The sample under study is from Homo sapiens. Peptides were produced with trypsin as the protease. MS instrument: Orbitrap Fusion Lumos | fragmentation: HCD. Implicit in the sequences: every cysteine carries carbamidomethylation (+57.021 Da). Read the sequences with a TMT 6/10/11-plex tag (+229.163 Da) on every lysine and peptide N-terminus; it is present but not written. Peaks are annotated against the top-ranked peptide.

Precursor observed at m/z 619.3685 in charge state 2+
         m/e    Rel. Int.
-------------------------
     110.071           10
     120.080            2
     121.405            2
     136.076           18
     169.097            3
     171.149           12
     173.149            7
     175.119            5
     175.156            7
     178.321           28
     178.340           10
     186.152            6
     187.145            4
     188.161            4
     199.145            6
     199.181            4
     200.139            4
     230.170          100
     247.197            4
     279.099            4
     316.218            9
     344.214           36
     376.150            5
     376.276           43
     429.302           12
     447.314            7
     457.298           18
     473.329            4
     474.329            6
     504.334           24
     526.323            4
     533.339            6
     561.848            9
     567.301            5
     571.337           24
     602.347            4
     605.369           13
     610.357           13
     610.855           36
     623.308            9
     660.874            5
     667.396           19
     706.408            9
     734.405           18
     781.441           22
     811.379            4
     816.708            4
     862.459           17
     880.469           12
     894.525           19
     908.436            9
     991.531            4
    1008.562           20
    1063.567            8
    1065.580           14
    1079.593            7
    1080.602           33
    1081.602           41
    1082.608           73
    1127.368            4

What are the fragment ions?
376.276  y1 +K
447.314  y2 +A
504.334  y3 +G
667.396  y4 +Y
894.525  y7 +GAV
344.214  b1 +N
571.337  b4 +GAV
734.405  b5 +Y
862.459  b7 +GA
429.302  y2-H2O
316.218  a1
706.408  a5
610.357  p-H2O++
610.855  p-NH3++
136.076  imm(Y)
230.170  tag ion

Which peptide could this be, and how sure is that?
NGAVYGAK (highly likely)

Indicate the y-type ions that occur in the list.
y1, y2, y3, y4 and y7.